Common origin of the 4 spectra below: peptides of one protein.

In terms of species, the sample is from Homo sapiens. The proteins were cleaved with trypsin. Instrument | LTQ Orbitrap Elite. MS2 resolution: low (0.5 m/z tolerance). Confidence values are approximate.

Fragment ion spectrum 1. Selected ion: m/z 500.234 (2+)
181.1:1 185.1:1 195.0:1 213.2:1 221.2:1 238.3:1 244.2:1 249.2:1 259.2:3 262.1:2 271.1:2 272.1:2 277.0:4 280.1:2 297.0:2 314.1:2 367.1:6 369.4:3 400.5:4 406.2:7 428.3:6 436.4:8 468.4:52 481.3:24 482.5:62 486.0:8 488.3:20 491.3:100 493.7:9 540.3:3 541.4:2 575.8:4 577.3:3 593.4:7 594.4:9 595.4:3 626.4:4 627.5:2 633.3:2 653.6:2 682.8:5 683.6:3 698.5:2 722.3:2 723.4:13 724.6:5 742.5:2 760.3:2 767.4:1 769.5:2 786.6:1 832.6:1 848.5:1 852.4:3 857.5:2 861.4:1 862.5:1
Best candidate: M[+15.9949]EELNSEK[+4.0251] (99%)
Ion assignments: b2-H2O+ at 259.2; b2+ at 277.0; y3+ at 367.1; b3+ at 406.2; y4+ at 481.3; parent-H2O++ at 491.3; y5-NH3+ at 577.3; y5+ at 594.4; y5+ 13C at 595.4; b5+ at 633.3; y6+ at 723.4; y6+ 13C at 724.6; y7+ at 852.4

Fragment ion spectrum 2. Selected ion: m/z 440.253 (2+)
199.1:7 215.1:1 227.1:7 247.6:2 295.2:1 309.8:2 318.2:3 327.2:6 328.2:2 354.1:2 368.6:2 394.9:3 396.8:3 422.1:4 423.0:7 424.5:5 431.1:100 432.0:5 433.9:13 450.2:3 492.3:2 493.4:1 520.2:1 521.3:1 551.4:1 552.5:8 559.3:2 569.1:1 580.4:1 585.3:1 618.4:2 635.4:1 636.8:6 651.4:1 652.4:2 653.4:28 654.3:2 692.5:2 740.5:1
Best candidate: LLTQENR[+6.0201] (95%)
Ion assignments: a2+ at 199.1; b2+ at 227.1; y5++ at 327.2; parent-H2O++ at 431.1; y4+ at 552.5; y5+ at 653.4; y5+ 13C at 654.3

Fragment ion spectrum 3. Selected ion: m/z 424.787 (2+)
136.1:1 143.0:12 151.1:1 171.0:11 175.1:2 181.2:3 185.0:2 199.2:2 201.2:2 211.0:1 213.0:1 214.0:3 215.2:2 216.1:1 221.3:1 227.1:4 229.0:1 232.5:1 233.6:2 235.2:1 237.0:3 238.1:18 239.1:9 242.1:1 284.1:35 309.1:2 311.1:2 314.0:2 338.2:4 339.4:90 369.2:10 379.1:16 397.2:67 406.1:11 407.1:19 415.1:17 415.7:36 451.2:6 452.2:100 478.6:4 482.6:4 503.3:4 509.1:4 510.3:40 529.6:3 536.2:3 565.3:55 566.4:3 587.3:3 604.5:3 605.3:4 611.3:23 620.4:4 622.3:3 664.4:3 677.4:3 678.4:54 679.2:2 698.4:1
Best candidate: GILLITGR[+6.0201] (99%)
Ion assignments: a2+ at 143.0; b2+ at 171.0; y1+ at 181.2; y2+ at 238.1; b3+ at 284.1; a4+ at 369.2; b4-H2O+ at 379.1; b4+ at 397.2; parent-H2O++ at 415.7; y4+ at 452.2; b5+ at 510.3; y5+ at 565.3; y5+ 13C at 566.4; b6+ at 611.3; y6+ at 678.4

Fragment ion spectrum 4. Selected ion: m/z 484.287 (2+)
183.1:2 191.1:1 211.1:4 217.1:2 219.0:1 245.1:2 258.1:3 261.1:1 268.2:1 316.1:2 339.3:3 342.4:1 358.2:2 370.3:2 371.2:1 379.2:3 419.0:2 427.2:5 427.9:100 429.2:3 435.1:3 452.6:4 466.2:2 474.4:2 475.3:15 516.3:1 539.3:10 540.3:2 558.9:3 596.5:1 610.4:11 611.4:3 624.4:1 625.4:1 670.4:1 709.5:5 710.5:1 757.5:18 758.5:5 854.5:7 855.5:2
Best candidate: IPFASLASR[+6.0201] (99%)
Ion assignments: a2+ at 183.1; b2+ at 211.1; y2+ at 268.2; y3+ at 339.3; b3+ at 358.2; y7++ at 379.2; y8++ at 427.9; b4+ at 429.2; parent-H2O++ at 475.3; b5+ at 516.3; y5+ at 539.3; y5+ 13C at 540.3; y6+ at 610.4; y7+ at 757.5; y7+ 13C at 758.5; y8+ at 854.5; y8+ 13C at 855.5

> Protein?
Glycogen debranching enzyme (AGL, P35573).